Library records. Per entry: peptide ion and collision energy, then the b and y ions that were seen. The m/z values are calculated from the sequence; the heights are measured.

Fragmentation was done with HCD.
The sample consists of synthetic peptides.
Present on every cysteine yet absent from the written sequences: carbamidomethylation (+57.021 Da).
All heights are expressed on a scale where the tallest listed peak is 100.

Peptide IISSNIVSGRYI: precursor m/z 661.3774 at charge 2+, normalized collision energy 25
132.102 2 y1
227.175 53 b2
295.165 3 y2
314.207 12 b3
508.288 13 y4
515.282 13 b5
595.320 52 y5
595.830 7 b11²⁺
604.835 22 y11²⁺
628.366 12 b6
694.388 77 y6
727.435 6 b7
807.472 29 y7
921.515 28 y8
1008.547 23 y9
1027.589 4 b10
1095.579 100 y10
1208.663 5 y11

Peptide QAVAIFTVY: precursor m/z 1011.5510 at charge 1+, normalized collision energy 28
200.103 17 b2
281.150 12 y2
299.171 45 b3
370.208 100 b4
382.197 11 y3
483.293 69 b5
529.266 15 y4
630.361 32 b6
642.350 9 y5
713.387 52 y6
731.409 35 b7
812.455 36 y7
830.477 12 b8

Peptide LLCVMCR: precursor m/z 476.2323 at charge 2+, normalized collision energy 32
175.119 9 y1
227.175 10 b2
335.150 5 y2
363.148 6 y5²⁺
387.206 5 b3
419.690 2 y6²⁺
466.190 24 y3
565.258 29 y4
725.289 100 y5
838.373 14 y6

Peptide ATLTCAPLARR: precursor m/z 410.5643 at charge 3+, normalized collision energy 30
173.092 13 b2
175.119 10 y1
306.701 11 y5²⁺
342.219 9 y6²⁺
402.257 1 y3
422.235 37 y7²⁺
472.758 100 y8²⁺
515.341 1 y4
529.300 95 y9²⁺
579.824 20 y10²⁺
612.394 9 y5
683.431 3 y6
843.462 2 y7
944.509 1 y8

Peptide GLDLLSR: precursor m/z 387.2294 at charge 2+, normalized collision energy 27
171.113 20 b2
175.119 6 y1
244.663 1 y4²⁺
262.151 11 y2
286.140 16 b3
302.177 1 y5²⁺
358.719 1 y6²⁺
375.235 28 y3
399.224 2 b4
488.319 29 y4
512.308 1 b5
603.346 100 y5

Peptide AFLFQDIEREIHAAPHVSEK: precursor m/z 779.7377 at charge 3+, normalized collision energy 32
147.113 22 y1
219.113 100 b2
332.197 41 b3
363.187 33 y3
462.256 23 y4
488.254 16 y9²⁺
599.315 12 y5
625.314 10 b10²⁺
696.367 67 y6
750.386 17 b12²⁺
751.889 16 y13²⁺
767.405 27 y7
808.431 21 y14²⁺
821.423 12 b14²⁺
838.442 26 y8
865.945 33 y15²⁺
929.974 25 y16²⁺
938.479 10 b16²⁺
975.501 27 y9
1003.508 64 y17²⁺
1031.529 16 b18²⁺
1060.050 39 y18²⁺
1249.621 12 b10
1362.705 13 b11

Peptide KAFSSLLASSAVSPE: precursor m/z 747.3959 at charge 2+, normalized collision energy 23
148.060 1 y1
200.139 1 b2
245.113 100 y2
332.145 39 y3
347.208 1 b3
409.742 1 b8²⁺
431.214 1 y4
434.240 1 b4
453.258 1 b9²⁺
496.774 1 b10²⁺
502.251 1 y5
521.272 1 b5
532.293 2 b11²⁺
581.827 3 b12²⁺
589.283 1 y6
625.343 5 b13²⁺
634.356 1 b6
673.869 1 b14²⁺
676.315 1 y7
818.477 3 b8
860.436 1 y9
905.509 2 b9
973.520 1 y10
992.541 1 b10
1063.578 3 b11
1147.584 1 y12
1162.647 12 b12
1249.679 23 b13
1294.652 1 y13

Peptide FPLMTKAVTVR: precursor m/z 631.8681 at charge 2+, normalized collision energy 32
175.119 9 y1
245.128 23 b2
274.187 1 y2
337.221 1 y6²⁺
358.213 15 b3
375.235 5 y3
387.745 3 y7²⁺
453.265 12 y8²⁺
474.303 7 y4
489.253 6 b4
509.808 16 y9²⁺
545.341 22 y5
558.334 100 y10²⁺
590.301 2 b5
673.436 19 y6
718.396 2 b6
774.483 41 y7
789.433 1 b7
888.501 3 b8
905.524 42 y8
1018.608 37 y9
1088.617 1 b10
1115.661 6 y10

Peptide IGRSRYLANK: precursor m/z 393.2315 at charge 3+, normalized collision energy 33
147.113 50 y1
261.156 9 y2
285.677 43 b5²⁺
367.209 12 b6²⁺
423.751 53 b7²⁺
445.277 100 y4
459.269 49 b8²⁺
516.291 83 b9²⁺

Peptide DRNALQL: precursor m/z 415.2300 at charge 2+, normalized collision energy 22
132.102 25 y1
229.111 3 b4²⁺
260.160 11 y2
285.653 11 b5²⁺
349.683 9 b6²⁺
373.245 1 y3
386.178 3 b3
457.215 43 b4
570.299 100 b5
698.358 53 b6

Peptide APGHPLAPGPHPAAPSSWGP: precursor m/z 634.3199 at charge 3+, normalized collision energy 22
116.071 51 y1
173.092 77 y2
359.171 10 y3
363.178 4 b4
446.203 1 y4
573.314 1 b6
600.817 1 b13²⁺
630.288 2 y6
636.336 10 b14²⁺
644.352 2 b7
728.378 8 b16²⁺
769.891 1 y16²⁺
771.894 36 b17²⁺
864.934 92 b18²⁺
893.445 100 b19²⁺
1032.537 1 b11
1271.664 1 b14